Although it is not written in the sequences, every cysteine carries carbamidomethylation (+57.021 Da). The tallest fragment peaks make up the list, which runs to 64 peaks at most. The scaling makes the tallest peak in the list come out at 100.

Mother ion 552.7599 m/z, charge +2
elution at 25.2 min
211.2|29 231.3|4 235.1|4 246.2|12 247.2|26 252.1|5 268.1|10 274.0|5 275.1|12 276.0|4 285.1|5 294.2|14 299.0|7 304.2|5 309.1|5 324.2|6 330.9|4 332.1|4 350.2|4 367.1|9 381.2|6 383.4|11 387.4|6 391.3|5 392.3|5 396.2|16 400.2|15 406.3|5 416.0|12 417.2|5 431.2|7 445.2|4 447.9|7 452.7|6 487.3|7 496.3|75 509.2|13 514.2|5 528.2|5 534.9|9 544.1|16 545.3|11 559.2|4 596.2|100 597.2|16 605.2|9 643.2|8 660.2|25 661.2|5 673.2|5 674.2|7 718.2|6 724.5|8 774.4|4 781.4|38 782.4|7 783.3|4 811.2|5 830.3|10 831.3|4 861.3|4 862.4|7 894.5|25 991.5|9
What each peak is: {"a2": 247.2, "y5": 660.2, "parent-H2O^2": 544.1, "y2": 294.2, "b2": 275.1, "y7^2": 416.0, "y7": 830.3, "y5-NH3": 643.2, "y3": 431.2, "b6": 674.2, "b7": 811.2, "y5 isotope": 661.2, "y4-NH3": 528.2, "a3": 304.2, "y7 isotope": 831.3, "b4": 445.2}
ID: [Gln->pyro-Glu]-QYGLDNHFK
Assignment confidence: 0.99
Other contenders: n/a
PTMs: cyclisation to pyroglutamate on the N-terminus
Elemental formula: C51H69N13O15
Calculated mass: 1103.5036 Da
Error: +1.5 ppm
Backbone bonds with an ion: 4 of 8
Protein's organism: Bacillus subtilis
Precursor neutral mass: 1103.505 Da

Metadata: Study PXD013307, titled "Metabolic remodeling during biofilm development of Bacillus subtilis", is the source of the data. The biological source of the sample is Bacillus subtilis subsp. subtilis NCIB 3610 = ATCC 6051 = DSM 10. Recorded for this sample: strain: NCIB 3610; material: pellicle biofilm cells; time: 28 h. The peptides result from digestion with trypsin. Frag. method: HCD. Fragment tolerance: 0.5 m/z.